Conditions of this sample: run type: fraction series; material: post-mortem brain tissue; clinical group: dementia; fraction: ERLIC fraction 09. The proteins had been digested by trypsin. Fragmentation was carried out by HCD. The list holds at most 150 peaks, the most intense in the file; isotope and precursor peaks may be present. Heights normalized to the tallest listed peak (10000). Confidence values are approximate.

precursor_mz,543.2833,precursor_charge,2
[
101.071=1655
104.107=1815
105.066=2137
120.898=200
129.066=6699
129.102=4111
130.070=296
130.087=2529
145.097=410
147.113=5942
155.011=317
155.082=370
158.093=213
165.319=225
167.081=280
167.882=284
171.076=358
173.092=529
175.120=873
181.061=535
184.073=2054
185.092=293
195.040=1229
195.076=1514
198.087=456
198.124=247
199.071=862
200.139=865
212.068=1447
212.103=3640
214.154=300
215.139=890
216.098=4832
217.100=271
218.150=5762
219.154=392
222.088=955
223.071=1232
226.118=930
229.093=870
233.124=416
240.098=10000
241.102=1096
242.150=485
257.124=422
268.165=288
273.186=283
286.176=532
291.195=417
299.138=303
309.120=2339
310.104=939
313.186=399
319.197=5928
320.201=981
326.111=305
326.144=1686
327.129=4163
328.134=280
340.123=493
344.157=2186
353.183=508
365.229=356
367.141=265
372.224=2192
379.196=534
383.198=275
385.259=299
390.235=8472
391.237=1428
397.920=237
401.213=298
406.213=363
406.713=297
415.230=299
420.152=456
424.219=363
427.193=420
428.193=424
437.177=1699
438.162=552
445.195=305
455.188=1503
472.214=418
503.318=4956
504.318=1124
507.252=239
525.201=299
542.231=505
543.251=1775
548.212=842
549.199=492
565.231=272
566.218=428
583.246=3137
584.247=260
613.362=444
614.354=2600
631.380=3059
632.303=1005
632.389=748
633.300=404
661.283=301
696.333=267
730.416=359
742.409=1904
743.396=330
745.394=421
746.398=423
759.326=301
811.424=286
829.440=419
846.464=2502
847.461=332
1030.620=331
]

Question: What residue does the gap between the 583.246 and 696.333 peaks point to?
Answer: Subtraction gives 113.087, which matches the residue mass of leucine or isoleucine (L/I) (113.084).

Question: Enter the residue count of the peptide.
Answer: It has 10 residues.

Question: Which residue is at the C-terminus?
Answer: Lysine, symbol K.

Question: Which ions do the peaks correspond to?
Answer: y1 (147.113); y2 (218.150); y3 (319.197); y4 (390.235); y5 (503.318); y6 (631.380); y8 (846.464); b2 (240.098); b3 (327.129); b4 (455.188); b5 (583.246); b6 (696.333); y1-H2O (129.102); y1-NH3 (130.087); y2-H2O (200.139); y4-H2O (372.224); y6-H2O (613.362); y6-NH3 (614.354); y7-NH3 (742.409); y8-NH3 (829.440); b2-H2O (222.088); b2-NH3 (223.071); b3-H2O (309.120); b3-NH3 (310.104); b4-H2O (437.177); b4-NH3 (438.162); b5-H2O (565.231); b5-NH3 (566.218); a2 (212.103); a3 (299.138); a4 (427.193); internal-AT-CO (145.097); internal-AT-H2O (155.082); internal-AT (173.092); internal-QS-H2O (198.087); internal-QI-CO (214.154); internal-QS (216.098); internal-QI (242.150); internal-QQ (257.124); internal-IAT-H2O (268.165); internal-IAT (286.176); internal-QIA (313.186); internal-QSQ-H2O (326.144); internal-QSQ (344.157); internal-QSQQ (472.214); Imm-Q (101.071); internal-QS iso1 (217.100); y2 iso1 (219.154); b2 iso1 (241.102); y3 iso1 (320.201); b3 iso1 (328.134); y4 iso1 (391.237); y5 iso1 (504.318); b5 iso1 (584.247); y6 iso1 (632.389); y8 iso1 (847.461)

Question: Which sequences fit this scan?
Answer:
1. [Gln->pyro-Glu]-QQSQQIATAK	0.99

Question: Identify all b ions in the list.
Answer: b2, b3, b4, b5 and b6.

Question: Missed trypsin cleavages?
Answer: None present.

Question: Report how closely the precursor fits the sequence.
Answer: +0.7 ppm, based on a calculated m/z of 543.2829.